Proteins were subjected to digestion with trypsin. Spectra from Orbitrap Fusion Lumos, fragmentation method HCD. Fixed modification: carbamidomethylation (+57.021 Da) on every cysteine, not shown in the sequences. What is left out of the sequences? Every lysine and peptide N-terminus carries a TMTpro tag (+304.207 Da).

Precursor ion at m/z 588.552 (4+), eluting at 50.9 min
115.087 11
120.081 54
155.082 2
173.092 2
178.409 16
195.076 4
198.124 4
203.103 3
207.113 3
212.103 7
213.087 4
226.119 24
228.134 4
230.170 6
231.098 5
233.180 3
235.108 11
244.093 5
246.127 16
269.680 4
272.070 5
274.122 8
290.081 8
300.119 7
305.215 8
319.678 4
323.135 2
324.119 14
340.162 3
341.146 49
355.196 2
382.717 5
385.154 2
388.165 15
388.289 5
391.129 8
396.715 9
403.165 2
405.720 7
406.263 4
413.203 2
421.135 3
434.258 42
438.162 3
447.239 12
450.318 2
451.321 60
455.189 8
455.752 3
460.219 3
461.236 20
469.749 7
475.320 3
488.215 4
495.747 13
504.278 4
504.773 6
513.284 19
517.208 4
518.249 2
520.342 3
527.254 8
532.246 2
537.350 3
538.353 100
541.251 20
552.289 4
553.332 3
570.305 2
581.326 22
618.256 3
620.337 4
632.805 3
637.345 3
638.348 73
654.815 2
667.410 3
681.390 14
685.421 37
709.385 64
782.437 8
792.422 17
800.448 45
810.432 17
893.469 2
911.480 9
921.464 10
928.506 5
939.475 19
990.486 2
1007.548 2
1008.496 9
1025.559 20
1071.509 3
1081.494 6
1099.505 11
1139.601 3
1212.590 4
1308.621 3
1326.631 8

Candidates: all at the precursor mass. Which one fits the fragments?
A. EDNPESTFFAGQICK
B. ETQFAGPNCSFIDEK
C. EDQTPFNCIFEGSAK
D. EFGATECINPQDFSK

(D)

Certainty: almost certain, 99%
Assignments: y2+ 538.35 | b3+ 638.35 | b4+ 709.39 | y1+ 451.32 | immonium F 120.08 | internal-PQD 341.15 | y4+ 800.45 | b1+ 434.26 | y3+ 685.42 | internal-PQ 226.12 | b2+ 581.33 | y6+ 1025.56 | b6+ 939.48 | y6++ 513.28 | b5+ 810.43 | b5-H2O+ 792.42 | internal-CI-CO 246.13 | internal-CIN 388.17 | a4+ 681.39 | b7+ 1099.51 | internal-FS 235.11 | b6-H2O+ 921.46 | y5-NH3+ 911.48 | internal-NPQD 455.19 | whole tag 305.22 | y4-H2O+ 782.44 | internal-TEC 391.13 | internal-CI 274.12 | b9+ 1326.63 | internal-EC 290.08 | internal-NP 212.10 | y6-NH3++ 504.77 | b7-H2O+ 1081.49 | internal-TE 231.10 | internal-EC-H2O 272.07 | internal-QD 244.09 | y5+ 928.51 | y2++ 269.68 | internal-TE-H2O 213.09 | b8+ 1212.59 | a1+ 406.26 | internal-PQ-CO 198.12 | b3-H2O+ 620.34 | y6-H2O++ 504.28 | internal-PQDF 488.22 | internal-ECIN 517.21 | internal-IN 228.13 | y7+ 1139.60 | internal-TE-CO 203.10 | b9-H2O+ 1308.62 | y2-H2O+ 520.34 | y5-H2O++ 455.75 | internal-FS-CO 207.11 | internal-NPQ 340.16 | a7+ 1071.51 | y3-H2O+ 667.41 | a2+ 553.33 | internal-AT-H2O 155.08 | internal-ECI 403.17 | y6-H2O+ 1007.55 | y7++ 570.31 | internal-ECI-H2O 385.15 | internal-AT 173.09